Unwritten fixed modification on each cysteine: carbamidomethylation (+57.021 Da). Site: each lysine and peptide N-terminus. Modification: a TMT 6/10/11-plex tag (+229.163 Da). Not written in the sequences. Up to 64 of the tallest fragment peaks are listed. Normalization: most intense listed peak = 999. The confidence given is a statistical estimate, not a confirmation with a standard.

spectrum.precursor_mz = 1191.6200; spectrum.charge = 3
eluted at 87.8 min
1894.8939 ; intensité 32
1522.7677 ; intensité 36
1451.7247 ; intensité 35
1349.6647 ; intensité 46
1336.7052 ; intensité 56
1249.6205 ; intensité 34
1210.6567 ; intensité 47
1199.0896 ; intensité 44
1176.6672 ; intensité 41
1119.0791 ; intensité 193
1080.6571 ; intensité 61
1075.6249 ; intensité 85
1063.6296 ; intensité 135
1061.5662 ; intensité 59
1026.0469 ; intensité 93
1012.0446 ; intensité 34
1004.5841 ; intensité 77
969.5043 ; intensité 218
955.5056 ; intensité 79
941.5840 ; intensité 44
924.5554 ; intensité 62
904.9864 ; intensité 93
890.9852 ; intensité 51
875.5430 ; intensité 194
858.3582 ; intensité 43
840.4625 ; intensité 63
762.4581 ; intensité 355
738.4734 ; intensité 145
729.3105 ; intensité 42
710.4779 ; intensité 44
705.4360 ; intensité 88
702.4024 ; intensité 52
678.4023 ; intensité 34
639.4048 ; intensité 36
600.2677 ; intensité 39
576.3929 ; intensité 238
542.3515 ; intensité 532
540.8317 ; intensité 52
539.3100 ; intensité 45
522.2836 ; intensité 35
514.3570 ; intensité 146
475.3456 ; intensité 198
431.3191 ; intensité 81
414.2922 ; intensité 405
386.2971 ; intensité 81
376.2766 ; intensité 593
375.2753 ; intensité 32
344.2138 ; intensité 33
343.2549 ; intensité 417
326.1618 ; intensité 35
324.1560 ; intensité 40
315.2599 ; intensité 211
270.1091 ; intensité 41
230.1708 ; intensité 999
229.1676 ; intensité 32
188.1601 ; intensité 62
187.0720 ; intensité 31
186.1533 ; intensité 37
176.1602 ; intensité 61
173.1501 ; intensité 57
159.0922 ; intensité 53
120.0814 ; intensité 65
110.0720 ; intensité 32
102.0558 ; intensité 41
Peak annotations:
- 376.28: y1 +K
- 475.35: y2 +V
- 576.39: y3 +T
- 705.44: y4 +E
- 762.46: y5 +G
- 875.54: y6 +L
- 1004.58: y7 +E
- 1075.62: y8 +A
- 1176.67: y9 +T
- 1336.71: y10 +C
- 1451.72: y11 +D
- 1522.77: y12 +A
- 343.25: b1 +L
- 414.29: b2 +A
- 542.35: b3 +Q
- 639.40: b4 +P
- 738.47: b5 +V
- 924.56: b6 +W
- 1080.66: b7 +R
- 540.83: b7++
- 702.40: b10++ +PPE
- 840.46: b12++ +FE
- 904.99: b13++ +E
- 969.50: b14++ +E
- 1026.05: b15++ +L
- 1061.57: b16++ +A
- 1119.08: b17++ +D
- 1199.09: b18++ +C
- 1249.62: b19++ +T
- 1349.66: b21++ +AE
- 344.21: y4-H2O++
- 1063.63: b7-NH3
- 315.26: a1
- 386.30: a2
- 514.36: a3
- 710.48: a5
- 187.07: int(AD)
- 324.16: int(PPE)
- 539.31: int(PVWR)
- 600.27: int(PPEFE)
- 729.31: int(PPEFEE)
- 102.06: Imm-E
- 120.08: Imm-F
- 159.09: Imm-W
- 230.17: tag ion
Likeliest peptide: LAQPVWRPPEFEEELADCTAELGETVK
Estimated confidence: 0.99
Mods: only the fixed ones
Calculated mass: 3571.8274 Da
Precursor error: +3.0 ppm
Share of listed intensity explained: 88%
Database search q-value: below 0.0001
From protein: Obscurin (Obscn, A2AAJ9)
Position in protein: 6955-6981
Precursor neutral mass: 3571.838 Da

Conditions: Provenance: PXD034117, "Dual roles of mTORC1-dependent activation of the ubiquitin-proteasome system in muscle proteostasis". Source species: Mus musculus. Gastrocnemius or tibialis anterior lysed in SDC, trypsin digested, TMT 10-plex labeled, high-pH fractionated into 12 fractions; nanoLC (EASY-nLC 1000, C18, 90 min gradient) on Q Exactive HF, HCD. Recorded for this sample: material: skeletal muscle. The proteins underwent trypsin digestion. Instrument of acquisition: Q Exactive HF.